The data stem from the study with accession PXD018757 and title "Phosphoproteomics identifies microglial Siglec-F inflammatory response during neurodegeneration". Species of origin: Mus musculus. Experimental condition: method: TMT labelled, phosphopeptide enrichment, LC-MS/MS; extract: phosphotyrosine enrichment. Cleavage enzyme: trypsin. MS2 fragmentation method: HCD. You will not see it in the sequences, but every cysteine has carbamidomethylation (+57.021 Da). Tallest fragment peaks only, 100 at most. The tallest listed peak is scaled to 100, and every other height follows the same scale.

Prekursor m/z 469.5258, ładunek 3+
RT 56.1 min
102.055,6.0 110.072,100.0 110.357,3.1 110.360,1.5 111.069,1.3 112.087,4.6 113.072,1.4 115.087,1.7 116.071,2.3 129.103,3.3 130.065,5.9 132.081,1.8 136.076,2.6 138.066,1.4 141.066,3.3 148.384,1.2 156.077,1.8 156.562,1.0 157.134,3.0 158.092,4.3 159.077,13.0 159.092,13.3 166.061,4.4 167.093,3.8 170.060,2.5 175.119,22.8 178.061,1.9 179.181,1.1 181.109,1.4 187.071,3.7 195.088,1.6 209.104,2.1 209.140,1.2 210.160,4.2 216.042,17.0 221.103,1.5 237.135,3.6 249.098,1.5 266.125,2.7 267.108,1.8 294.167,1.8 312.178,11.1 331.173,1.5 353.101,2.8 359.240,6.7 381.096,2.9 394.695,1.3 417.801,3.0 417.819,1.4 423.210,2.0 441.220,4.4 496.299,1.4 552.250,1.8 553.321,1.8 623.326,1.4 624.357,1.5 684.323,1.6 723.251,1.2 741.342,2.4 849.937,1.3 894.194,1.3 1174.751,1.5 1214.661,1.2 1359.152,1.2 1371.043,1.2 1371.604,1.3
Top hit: DAVHY[Phospho]GGWEHR (98%)
Mods: phosphorylation on Y5
Formula: C59H80N19O20P
Calculated mass: 1405.5565 Da
Matched intensity: 71%
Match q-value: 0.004
Protein: Neutral alpha-glucosidase AB (Ganab, Q8BHN3)
Species: Mus musculus
Observed mass: 1405.556 Da
Residues whose order the peaks leave open: D1-A2, V3-Y5, G7-W8
Fragment annotation: y1 (175.119), y2 (312.178), y3 (441.220), y5 (684.323), y6 (741.342), b2 (187.071), b6 (723.251), y1-NH3 (158.092), y2-H2O (294.167), y3-H2O (423.210), a2 (159.077), int VH-CO (209.140), int VH (237.135), int EH-H2O (249.098), int EH (267.108), int HY[Phospho]-CO (353.101), int HY[Phospho] (381.096), immonium E (102.055), immonium H (110.072), immonium R-NH3 (112.087), immonium Y (136.076), immonium W (159.092), immonium Y(ph) (216.042)